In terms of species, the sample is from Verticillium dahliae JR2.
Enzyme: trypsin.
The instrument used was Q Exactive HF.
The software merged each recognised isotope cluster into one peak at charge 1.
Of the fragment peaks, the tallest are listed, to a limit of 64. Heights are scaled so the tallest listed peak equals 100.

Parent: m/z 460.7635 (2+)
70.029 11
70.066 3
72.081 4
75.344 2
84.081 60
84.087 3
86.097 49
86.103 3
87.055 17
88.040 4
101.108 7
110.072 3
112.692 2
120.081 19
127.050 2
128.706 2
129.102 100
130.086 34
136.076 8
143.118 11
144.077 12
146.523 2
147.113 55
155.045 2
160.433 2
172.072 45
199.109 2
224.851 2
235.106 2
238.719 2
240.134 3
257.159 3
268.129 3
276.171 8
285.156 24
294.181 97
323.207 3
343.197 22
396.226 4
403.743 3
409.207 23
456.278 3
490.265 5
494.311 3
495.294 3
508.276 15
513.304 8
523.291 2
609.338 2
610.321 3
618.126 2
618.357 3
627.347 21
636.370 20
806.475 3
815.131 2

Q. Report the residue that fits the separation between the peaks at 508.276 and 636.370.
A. For a gap of 128.094, the match is lysine (K), with residue mass 128.095.

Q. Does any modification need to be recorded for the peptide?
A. Yes, list deamidation on N6.

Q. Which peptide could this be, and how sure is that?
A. {"NGIKVN(deam)FK": 0.99}

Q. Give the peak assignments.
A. y1-H2O 129.10, y2 294.18, imm K-NH3 84.08, y1 147.11, imm L/I 86.10, b2 172.07, y1-NH3 130.09, b3 285.16, y3 409.21, internal-KVN(deam) 343.20, b6 627.35, y5 636.37, imm F 120.08, a1 87.06, y4 508.28, a2 144.08, y2-H2O 276.17, imm K 101.11, y4-H2O 490.27, imm V 72.08, b4-NH3 396.23, internal-IKVN(deam) 456.28, b3-NH3 268.13, b6-NH3 610.32, a3 257.16, b5-H2O 494.31, y7 806.48, y7++ 403.74, b5-NH3 495.29, b2-NH3 155.05, b6-H2O 609.34

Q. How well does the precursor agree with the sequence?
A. Calculation gives m/z 460.7636, hence an error of -0.3 ppm.

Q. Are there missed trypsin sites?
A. 1 missed: after K4.